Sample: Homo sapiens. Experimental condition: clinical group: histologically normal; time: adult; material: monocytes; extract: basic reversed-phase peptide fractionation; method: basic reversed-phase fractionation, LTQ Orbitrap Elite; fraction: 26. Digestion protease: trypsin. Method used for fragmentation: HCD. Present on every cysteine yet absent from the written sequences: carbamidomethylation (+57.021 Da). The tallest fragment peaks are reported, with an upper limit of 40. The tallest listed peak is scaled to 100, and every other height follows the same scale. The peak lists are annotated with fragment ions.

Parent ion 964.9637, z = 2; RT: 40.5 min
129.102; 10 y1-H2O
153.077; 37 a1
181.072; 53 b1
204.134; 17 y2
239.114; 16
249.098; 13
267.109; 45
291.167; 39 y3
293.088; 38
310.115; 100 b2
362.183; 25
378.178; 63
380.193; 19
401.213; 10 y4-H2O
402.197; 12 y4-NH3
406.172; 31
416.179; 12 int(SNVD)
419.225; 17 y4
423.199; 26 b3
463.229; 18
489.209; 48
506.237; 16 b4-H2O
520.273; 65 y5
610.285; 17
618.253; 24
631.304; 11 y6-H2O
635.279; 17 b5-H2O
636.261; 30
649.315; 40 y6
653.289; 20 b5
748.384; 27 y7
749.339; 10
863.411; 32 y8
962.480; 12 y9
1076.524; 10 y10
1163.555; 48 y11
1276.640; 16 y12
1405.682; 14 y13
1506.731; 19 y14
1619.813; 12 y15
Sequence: [Carbamyl]-HELTEISNVDVETQSGK
Reliability: 99%
Could also be: nothing close
Molecular formula: C79H129N23O33
Precursor mass error: +0.3 ppm
Matched intensity: 64%
Protein match: Neuroblast differentiation-associated protein AHNAK (AHNAK, Q09666)
Protein positions: 187-203
Species: Homo sapiens